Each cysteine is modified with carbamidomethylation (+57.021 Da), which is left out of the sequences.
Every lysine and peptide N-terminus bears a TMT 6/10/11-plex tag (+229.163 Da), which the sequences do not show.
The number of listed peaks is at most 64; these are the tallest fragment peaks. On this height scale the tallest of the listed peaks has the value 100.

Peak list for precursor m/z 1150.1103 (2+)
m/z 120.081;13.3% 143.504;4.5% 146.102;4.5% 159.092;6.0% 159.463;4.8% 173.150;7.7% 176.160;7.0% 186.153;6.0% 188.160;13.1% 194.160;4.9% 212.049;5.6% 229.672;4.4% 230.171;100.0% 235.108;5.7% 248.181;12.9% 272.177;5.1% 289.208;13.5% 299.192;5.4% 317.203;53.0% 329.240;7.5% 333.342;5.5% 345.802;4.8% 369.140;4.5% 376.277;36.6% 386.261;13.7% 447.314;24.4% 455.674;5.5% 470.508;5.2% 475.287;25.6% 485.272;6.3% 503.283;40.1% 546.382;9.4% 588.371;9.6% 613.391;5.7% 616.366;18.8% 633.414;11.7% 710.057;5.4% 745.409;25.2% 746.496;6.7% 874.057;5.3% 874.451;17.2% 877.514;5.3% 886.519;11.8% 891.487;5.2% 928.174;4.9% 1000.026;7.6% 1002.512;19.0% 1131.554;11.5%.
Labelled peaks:
* 376.277 = y1 +K
* 447.314 = y2 +A
* 546.382 = y3 +V
* 633.414 = y4 +S
* 746.496 = y5 +L
* 317.203 = b1 +S
* 503.283 = b2 +W
* 616.366 = b3 +I
* 745.409 = b4 +E
* 874.451 = b5 +E
* 1002.512 = b6 +Q
* 1131.554 = b7 +E
* 485.272 = b2-H2O
* 289.208 = a1
* 475.287 = a2
* 588.371 = a3
* 235.108 = internal SF
* 120.081 = imm F
* 159.092 = imm W
* 230.171 = cleaved tag
Potential peptides:
1) SWIEEQEMGSFLSVAK: firm
Modifications: only the fixed ones; Formula: C98[13C]8H165N21[15N]2O31S; Calculated mass: 2298.1972 Da; Share of listed intensity explained: 71%; Cleavages seen: 12 of 15; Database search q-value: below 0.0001; From protein: Cytosol aminopeptidase (Lap3, Q9CPY7); Species: Mus musculus; Observed mass: 2298.206 Da; Stretches of unproven order: M8-F11

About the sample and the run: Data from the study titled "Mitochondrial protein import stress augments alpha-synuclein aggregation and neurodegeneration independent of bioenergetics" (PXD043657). The specimen is from Mus musculus. Sample details: material: spinal cord, Triton X-100 insoluble fraction; extract: 0.5% Triton X-100 insoluble fraction. The peptides come from proteins digested with trypsin. Instrument used: Orbitrap Fusion Lumos.